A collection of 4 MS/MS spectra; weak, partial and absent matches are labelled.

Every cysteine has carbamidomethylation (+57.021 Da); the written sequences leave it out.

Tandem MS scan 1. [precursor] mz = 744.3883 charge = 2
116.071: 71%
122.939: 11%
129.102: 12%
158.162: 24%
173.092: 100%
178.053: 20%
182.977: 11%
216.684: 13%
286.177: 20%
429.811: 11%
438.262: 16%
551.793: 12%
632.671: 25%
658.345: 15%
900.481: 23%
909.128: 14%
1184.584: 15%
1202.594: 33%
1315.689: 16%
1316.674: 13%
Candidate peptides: {"KLASQGDSISSQLGP": "highly likely"}
From protein: Far upstream element-binding protein 2 (KHSRP, Q92945); Residues: 122-136; Observed mass: 1486.762 Da; Peptide ends: one end was not made by the enzyme; Residues whose order the peaks leave open: K1-I9, S10-Q12
Ion assignments: 116.071: y1+; 173.092: y2+; 286.177: y3+; 658.345: b13++; 900.481: b9+; 1184.584: b12-H2O+; 1202.594: b12+; 1315.689: b13+

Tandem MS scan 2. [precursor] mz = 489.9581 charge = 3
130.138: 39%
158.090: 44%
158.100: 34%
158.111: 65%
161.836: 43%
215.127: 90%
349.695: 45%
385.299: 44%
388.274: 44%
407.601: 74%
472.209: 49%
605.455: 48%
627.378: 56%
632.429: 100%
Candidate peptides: no reliable match
Observed mass: 1466.852 Da

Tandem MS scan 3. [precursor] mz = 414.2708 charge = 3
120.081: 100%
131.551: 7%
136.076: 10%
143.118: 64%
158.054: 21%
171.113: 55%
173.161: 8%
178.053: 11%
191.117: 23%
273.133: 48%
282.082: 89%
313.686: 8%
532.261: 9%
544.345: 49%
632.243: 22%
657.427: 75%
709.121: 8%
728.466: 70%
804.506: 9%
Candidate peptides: unassigned
Observed mass: 1239.791 Da

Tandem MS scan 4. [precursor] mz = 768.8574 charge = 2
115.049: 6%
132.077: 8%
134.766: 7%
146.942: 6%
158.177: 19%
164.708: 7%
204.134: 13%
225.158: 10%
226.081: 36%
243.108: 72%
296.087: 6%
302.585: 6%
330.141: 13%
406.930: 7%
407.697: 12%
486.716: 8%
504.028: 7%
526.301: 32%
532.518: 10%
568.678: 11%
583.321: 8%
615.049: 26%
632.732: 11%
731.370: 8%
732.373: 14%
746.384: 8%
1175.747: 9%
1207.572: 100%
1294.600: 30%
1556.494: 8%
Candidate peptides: {"NQSPYSNYGPPQGK": "highly likely"}
From protein: Interleukin enhancer-binding factor 3 (ILF3, Q12906); Residues: 760-773; Observed mass: 1535.700 Da; Peptide ends: one end was not made by the enzyme; Residues whose order the peaks leave open: N1-Q2, P4-N7, P10-Q12, G13-K14
Ion assignments: 204.134: y2+; 226.081: b2-NH3+; 243.108: b2+; 330.141: b3+; 526.301: y5+; 583.321: y6+; 746.384: y7+; 1207.572: y11+; 1294.600: y12+

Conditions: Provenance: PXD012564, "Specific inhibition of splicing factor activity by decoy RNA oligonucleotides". Sample source (organism): Homo sapiens. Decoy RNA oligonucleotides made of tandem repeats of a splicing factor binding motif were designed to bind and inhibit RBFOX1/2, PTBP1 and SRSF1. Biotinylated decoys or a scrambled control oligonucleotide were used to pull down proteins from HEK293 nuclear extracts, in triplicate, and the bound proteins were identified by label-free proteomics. The proteins were cleaved with trypsin. The instrument in this experiment was Q Exactive. Processing: isotope clusters collapsed and converted to charge 1; other peaks left as measured.